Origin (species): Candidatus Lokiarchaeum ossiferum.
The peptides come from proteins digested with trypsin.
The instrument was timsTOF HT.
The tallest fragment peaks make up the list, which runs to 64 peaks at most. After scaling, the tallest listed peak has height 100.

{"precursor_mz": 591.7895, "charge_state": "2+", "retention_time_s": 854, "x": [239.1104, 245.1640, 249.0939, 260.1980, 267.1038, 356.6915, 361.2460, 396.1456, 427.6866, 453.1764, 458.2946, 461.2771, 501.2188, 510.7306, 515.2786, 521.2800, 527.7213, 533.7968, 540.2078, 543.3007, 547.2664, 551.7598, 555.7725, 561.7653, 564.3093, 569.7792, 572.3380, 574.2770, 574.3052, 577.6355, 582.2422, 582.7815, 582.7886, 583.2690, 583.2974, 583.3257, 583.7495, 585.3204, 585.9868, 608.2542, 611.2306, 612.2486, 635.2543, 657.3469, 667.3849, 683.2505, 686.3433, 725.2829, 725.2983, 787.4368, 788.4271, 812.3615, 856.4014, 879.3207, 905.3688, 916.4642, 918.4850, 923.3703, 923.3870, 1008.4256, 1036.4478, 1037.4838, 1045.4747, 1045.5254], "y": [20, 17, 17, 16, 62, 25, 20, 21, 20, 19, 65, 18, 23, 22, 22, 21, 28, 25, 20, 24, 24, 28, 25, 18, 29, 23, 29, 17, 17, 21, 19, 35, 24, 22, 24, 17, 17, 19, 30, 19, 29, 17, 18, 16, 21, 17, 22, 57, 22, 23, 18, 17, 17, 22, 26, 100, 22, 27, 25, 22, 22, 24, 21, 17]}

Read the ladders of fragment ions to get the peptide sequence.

In neutral form, the 2+ precursor at m/z 591.7895 has a mass of 1181.564 Da.

Start at 19.018 (water plus a proton) and follow the y series from the C-terminus:
y2 260.1980: +241.1802 = tentatively K + L/I, order unknown
y3 361.2460: +101.0480 = T
y4 458.2946: +97.0486 = P
y5 572.3380: +114.0434 = N
y 787.4368: +215.0988 = tentatively N + T, or Q + S, order unknown
y 916.4642: +129.0274 = E
y 1045.5254: +129.0612 = E
Going from the last y ion to the whole peptide (MH+): 137.05 = H

b series read N-terminus first; origin at a proton (1.007):
b2 267.1038: +266.0965 = tentatively E + H, order unknown
b3 396.1456: +129.0418 = E
b4 453.1764: +57.0308 = G
b5 540.2078: +87.0314 = S
b6 611.2306: +71.0228 = A
b7 725.2829: +114.0523 = N
b9 923.3870: +198.1041 = tentatively P + T, order unknown
Between the last b ion and the whole peptide (MH+ - H2O): 241.17 = tentatively K + L/I, order unknown

Reading, N- to C-terminus: HEEGSANPT[gap 241.1802] (unresolved stretches are given as masses).

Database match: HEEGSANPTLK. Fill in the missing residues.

241.1802: LK, 241.179 by calculation
Calculated mass 1181.568 Da; observed 1181.564 Da.

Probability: 99%
Peak annotations: 239.1104 a2, 249.0939 b2-H2O, 260.1980 y2, 267.1038 b2, 361.2460 y3, 396.1456 b3, 453.1764 b4, 458.2946 y4, 540.2078 b5, 572.3380 y5, 582.7886 p-H2O^2, 583.2690 p-NH3^2, 611.2306 b6, 725.2829 b7, 787.4368 y8, 905.3688 b9-H2O, 916.4642 y9, 923.3870 b9, 1045.5254 y10